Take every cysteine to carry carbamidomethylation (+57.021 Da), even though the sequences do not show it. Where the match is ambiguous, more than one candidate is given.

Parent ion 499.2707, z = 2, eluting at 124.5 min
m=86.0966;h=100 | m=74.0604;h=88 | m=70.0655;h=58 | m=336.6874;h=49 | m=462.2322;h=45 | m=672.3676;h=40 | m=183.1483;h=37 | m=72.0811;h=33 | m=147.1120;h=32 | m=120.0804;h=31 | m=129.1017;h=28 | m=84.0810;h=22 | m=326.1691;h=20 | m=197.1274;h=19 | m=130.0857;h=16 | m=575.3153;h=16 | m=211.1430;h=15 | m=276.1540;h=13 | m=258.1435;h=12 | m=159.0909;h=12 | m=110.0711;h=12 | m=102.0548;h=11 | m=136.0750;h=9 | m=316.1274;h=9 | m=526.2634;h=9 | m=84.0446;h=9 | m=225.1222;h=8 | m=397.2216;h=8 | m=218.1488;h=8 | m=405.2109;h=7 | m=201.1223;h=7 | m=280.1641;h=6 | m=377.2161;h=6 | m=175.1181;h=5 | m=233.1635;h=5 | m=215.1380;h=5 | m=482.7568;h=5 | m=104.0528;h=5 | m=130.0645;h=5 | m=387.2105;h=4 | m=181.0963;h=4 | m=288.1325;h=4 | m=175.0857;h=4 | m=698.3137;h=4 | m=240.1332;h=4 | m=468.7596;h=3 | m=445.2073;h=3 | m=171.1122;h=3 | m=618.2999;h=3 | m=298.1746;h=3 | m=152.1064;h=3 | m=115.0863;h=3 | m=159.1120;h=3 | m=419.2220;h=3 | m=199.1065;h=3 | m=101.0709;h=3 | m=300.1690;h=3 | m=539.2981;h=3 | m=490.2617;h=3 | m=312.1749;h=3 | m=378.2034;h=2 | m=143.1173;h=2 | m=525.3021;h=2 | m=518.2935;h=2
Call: (pyro)-QLTPIWEK [0.99]
Elemental formula: C48H72N10O13
Matched intensity: 81%
Bond coverage: 6 of 7
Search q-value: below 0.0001
Source protein: Protein disulfide-isomerase (P4HB, A0A671TNP4)
Stretches of unproven order: Q1-L2
Annotated peaks: 86.0966 is imm(L/I); 74.0604 is imm(T); 70.0655 is imm(P); 336.6874 is y5++; 462.2322 is y3+; 672.3676 is y5+; 183.1483 is int PI-CO; 147.1120 is y1+; 129.1017 is y1-H2O+; 84.0810 is imm(K-NH3); 326.1691 is b3+; 197.1274 is a2+; 130.0857 is y1-NH3+; 575.3153 is y4+; 211.1430 is int PI; 276.1540 is y2+; 258.1435 is y2-H2O+; 159.0909 is imm(W); 102.0548 is imm(E); 316.1274 is int WE; 526.2634 is int PIWE; 84.0446 is a1+; 225.1222 is b2+; 397.2216 is int PIW; 405.2109 is b4-H2O+; 215.1380 is int LT; 387.2105 is y6++; 181.0963 is int TP-H2O; 288.1325 is int WE-CO; 445.2073 is y3-NH3+; 171.1122 is int TP-CO; 298.1746 is a3+; 199.1065 is int TP; 101.0709 is imm(Q); 300.1690 is int IW; 490.2617 is prec-H2O++; 378.2034 is y6-H2O++; 518.2935 is b5-H2O+

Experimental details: The sample was sourced from Sparus aurata. Sample conditions: material: skin mucus; treatment: hypoxia. enzyme=trypsin. Spectrometer: Q Exactive.